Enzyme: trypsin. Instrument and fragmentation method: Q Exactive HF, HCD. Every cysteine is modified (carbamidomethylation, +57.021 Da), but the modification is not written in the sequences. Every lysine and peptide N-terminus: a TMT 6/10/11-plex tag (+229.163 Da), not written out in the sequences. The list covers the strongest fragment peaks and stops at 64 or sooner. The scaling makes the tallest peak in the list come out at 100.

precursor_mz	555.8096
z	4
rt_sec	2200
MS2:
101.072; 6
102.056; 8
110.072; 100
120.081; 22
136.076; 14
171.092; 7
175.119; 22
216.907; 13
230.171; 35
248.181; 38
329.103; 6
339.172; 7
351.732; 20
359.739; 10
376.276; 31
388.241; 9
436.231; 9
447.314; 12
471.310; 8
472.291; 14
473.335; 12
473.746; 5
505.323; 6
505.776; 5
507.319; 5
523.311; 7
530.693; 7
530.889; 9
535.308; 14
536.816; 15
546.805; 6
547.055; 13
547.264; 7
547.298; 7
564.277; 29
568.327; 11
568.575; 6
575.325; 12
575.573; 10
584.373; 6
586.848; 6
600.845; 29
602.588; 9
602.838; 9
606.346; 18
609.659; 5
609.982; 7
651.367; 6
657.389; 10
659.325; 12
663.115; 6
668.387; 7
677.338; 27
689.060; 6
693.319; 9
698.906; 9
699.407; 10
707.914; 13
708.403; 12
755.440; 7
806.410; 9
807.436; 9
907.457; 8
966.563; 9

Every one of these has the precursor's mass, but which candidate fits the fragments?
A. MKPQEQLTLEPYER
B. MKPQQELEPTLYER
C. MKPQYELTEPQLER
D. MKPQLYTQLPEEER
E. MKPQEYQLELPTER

A.

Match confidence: 0.99
Matched peaks: intact tag at 230.171, y4+ at 564.277, b6++ at 600.845, y1+ at 175.119, b5++ at 536.816, b4++ at 472.291, Y immonium at 136.076, b8++ at 707.914, b8-NH3++ at 699.407, b7++ at 657.389, b2++ at 359.739, y5+ at 693.319, b8-H2O++ at 698.906, y6+ at 806.410, E immonium at 102.056, y7+ at 907.457, b9-H2O++ at 755.440, Q immonium at 101.072